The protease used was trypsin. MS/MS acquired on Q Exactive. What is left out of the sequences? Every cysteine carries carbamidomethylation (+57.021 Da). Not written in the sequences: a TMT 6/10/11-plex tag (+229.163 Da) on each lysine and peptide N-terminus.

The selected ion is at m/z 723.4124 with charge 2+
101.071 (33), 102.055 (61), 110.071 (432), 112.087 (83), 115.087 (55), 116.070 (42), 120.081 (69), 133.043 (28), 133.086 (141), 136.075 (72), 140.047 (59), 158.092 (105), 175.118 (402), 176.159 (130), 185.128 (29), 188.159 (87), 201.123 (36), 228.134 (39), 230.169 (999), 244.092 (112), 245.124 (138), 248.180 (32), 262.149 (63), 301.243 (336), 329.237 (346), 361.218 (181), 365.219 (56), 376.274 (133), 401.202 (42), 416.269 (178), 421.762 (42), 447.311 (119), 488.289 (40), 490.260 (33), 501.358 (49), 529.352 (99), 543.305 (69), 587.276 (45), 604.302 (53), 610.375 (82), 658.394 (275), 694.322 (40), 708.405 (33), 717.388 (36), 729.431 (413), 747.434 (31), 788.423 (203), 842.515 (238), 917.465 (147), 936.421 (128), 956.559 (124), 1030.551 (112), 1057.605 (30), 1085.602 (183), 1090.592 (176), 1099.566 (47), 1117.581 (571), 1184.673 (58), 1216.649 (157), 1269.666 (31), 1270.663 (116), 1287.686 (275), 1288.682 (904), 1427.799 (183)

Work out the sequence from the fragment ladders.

At charge 2+, a precursor m/z of 723.4124 gives a neutral mass of 1444.810 Da.

y-ion series, C-terminus onward, starting at 19.018 (water plus a proton):
y1 175.118: +156.100 = R
y2 262.149: +87.031 = S
y3 361.218: +99.069 = V
y4 490.260: +129.042 = E
y5 604.302: +114.042 = N
y6 717.388: +113.086 = L/I
y7 788.423: +71.035 = A
y8 917.465: +129.042 = E
y9 1030.551: +113.086 = L/I
y10 1117.581: +87.030 = S
Delta mass, final y ion to intact peptide (MH+): 328.24 = V with the terminal +229.16

Beginning at a proton (1.007), read the b ions from the N-terminus:
b1 329.237: +328.230 = V with the terminal +229.16
b2 416.269: +87.032 = S
b3 529.352: +113.083 = L/I
b4 658.394: +129.042 = E
b5 729.431: +71.037 = A
b6 842.515: +113.084 = L/I
b7 956.559: +114.044 = N
b8 1085.602: +129.043 = E
b9 1184.673: +99.071 = V
Between the last b ion and the whole peptide (MH+ - H2O): 243.13 = a gap that could be R + S

Sequence matched: VSLEAINEVSR (theoretical mass 1444.809 Da). These steps cannot tell L from I.

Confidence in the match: 99%
Peak identities:
y1+	175.12
y2+	262.15
y3+	361.22
y4+	490.26
y5+	604.30
y6+	717.39
y7+	788.42
y8+	917.47
y9+	1030.55
y10+	1117.58
b1+	329.24
b2+	416.27
b3+	529.35
b4+	658.39
b5+	729.43
b6+	842.52
b7+	956.56
b8+	1085.60
b9+	1184.67
y1-NH3+	158.09
y2-NH3+	245.12
y5-NH3+	587.28
y10-H2O+	1099.57
a1+	301.24
a3+	501.36
a8+	1057.61
internal-AI	185.13
internal-SL	201.12
internal-IN	228.13
internal-NE	244.09
internal-SLEA	401.20
immonium E	102.06
immonium R-NH3	112.09
intact tag	230.17